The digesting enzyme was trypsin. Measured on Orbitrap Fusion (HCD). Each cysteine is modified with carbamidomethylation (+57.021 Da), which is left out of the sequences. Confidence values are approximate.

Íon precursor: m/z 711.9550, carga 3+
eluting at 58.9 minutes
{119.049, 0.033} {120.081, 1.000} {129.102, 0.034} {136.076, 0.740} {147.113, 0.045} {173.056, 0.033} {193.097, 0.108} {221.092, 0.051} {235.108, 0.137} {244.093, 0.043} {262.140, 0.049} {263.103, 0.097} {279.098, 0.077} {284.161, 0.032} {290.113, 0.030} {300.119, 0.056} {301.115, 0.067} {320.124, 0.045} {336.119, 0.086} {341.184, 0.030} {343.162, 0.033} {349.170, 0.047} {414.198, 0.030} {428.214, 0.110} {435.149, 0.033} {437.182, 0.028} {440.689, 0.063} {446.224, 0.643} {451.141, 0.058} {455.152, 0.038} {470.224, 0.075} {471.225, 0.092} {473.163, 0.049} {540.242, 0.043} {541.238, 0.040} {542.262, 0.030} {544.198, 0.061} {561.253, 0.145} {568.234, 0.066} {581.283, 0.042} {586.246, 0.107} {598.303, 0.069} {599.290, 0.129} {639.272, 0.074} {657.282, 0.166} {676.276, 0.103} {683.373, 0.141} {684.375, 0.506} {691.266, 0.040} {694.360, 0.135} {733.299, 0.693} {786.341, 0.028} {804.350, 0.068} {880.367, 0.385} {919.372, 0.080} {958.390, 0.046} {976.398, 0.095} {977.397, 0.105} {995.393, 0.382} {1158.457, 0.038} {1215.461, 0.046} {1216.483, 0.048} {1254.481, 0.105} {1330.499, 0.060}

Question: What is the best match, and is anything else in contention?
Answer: IGGDAGDAFDGYDFGDDPSDK
Estimated probability: 99%

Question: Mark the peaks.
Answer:
y1	147.113
y2	262.140
y3	349.170
y4	446.224
y5	561.253
y6	676.276
y7	733.299
y8	880.367
y8^2+	440.689
y9	995.393
y10	1158.457
y11	1215.461
y12	1330.499
b4	343.162
b5	414.198
b6	471.225
b7	586.246
b8	657.282
b9	804.350
b10	919.372
b11	976.398
b13	1254.481
y1-H2O	129.102
y4-H2O	428.214
y9-H2O	977.397
b7-H2O	568.234
b8-H2O	639.272
b9-H2O	786.341
b11-H2O	958.390
internal-GD	173.056
internal-GY-CO	193.097
internal-GY	221.092
internal-FD-CO	235.108
internal-GDA	244.093
internal-FD	263.103
internal-YD	279.098
internal-DPS	300.119
internal-GGDA	301.115
internal-FDG	320.124
internal-DGY	336.119
internal-DFGD	435.149
internal-DGYD	451.141
imm. F	120.081
imm. Y	136.076

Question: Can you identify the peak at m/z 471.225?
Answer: m/z: 471.225 | Ion: b6 | Description: the first 6 residues (IGGDAG), charge 1+

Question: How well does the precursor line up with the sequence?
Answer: Error -0.7 ppm vs. calculated m/z 711.9555.

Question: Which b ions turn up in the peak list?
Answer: b4, b5, b6, b7, b8, b9, b10, b11 and b13.